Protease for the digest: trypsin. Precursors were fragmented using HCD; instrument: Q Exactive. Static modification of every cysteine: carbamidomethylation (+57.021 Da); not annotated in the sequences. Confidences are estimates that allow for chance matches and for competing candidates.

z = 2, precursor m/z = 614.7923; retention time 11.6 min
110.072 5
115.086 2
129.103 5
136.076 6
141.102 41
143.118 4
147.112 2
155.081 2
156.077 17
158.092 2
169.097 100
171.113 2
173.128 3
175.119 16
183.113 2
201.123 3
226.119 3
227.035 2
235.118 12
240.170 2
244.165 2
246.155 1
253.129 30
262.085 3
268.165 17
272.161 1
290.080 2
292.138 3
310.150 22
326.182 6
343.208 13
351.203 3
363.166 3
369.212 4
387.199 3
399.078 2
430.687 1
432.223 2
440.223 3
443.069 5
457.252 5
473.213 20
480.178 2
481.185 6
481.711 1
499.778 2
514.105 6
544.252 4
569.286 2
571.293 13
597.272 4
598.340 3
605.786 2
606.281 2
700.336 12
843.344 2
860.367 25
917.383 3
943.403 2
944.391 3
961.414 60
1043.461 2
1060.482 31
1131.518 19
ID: PAVTCENNPAR
Certainty: almost certain, 99%
Alternatives: none in contention
PTMs: only the fixed ones
Chemical formula: C49H81N17O18S
Calculated mass: 1227.5666 Da
Error: +2.8 ppm
Share of listed intensity explained: 69%
Bond coverage: 10 of 10
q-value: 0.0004
Neutral mass: 1227.570 Da
Identified fragments:
| m/z | ion |
|---|---|
| 141.102 | a2 |
| 143.118 | int(AV-CO) |
| 158.092 | y1-NH3 |
| 169.097 | b2 |
| 171.113 | int(AV) |
| 173.128 | int(VT-CO) |
| 175.119 | y1 |
| 183.113 | int(VT-H2O) |
| 201.123 | int(VT) |
| 240.170 | a3 |
| 246.155 | y2 |
| 262.085 | int(TC) |
| 268.165 | b3 |
| 272.161 | int(AVT) |
| 290.080 | int(CE) |
| 326.182 | y3-NH3 |
| 343.208 | y3 |
| 351.203 | b4-H2O |
| 369.212 | b4 |
| 430.687 | y7²⁺ |
| 440.223 | y4-NH3 |
| 457.252 | y4 |
| 571.293 | y5 |
| 605.786 | precursor-H2O²⁺ |
| 606.281 | precursor-NH3²⁺ |
| 700.336 | y6 |
| 843.344 | y7-NH3 |
| 860.367 | y7 |
| 943.403 | y8-H2O |
| 944.391 | y8-NH3 |
| 961.414 | y8 |
| 1043.461 | y9-NH3 |
| 1060.482 | y9 |
| 1131.518 | y10 |